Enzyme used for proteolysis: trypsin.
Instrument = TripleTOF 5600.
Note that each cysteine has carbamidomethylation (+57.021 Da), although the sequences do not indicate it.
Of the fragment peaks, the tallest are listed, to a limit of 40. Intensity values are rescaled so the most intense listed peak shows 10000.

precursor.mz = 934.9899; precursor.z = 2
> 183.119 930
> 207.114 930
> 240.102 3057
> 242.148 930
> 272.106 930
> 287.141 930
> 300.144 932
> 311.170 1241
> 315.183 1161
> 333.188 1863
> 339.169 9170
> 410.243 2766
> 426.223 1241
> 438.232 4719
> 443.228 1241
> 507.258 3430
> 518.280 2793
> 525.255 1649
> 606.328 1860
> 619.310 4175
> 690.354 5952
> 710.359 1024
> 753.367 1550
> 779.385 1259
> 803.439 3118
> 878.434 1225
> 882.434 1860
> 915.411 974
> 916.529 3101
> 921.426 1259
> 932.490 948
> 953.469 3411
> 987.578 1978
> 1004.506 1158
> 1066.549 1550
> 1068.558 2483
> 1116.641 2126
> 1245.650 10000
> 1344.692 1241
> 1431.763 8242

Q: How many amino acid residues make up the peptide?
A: Length: 17 residues.

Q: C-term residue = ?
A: K, that is, lysine.

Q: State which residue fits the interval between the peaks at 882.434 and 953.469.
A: Gap: 71.035 | Match: alanine (A) | Residue mass: 71.037

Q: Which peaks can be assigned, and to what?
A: y2 (333.19) | y4 (518.28) | y5 (619.31) | y6 (690.35) | y7 (803.44) | y8 (916.53) | y9 (987.58) | y11 (1245.65) | y12 (1344.69) | y13 (1431.76) | b2 (240.10) | b3 (339.17) | b4 (438.23) | b7 (753.37) | b8 (882.43) | b9 (953.47) | b10 (1066.55) | y2-H2O (315.18) | b5-H2O (507.26) | b6-H2O (606.33) | a3 (311.17) | a4 (410.24)

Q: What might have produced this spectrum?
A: (pyro)-QQVVSVEEALLATGQWK 0.99

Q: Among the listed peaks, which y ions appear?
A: y2, y4, y5, y6, y7, y8, y9, y11, y12 and y13.

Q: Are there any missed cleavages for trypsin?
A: The peptide contains none.

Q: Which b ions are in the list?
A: b2, b3, b4, b7, b8, b9 and b10.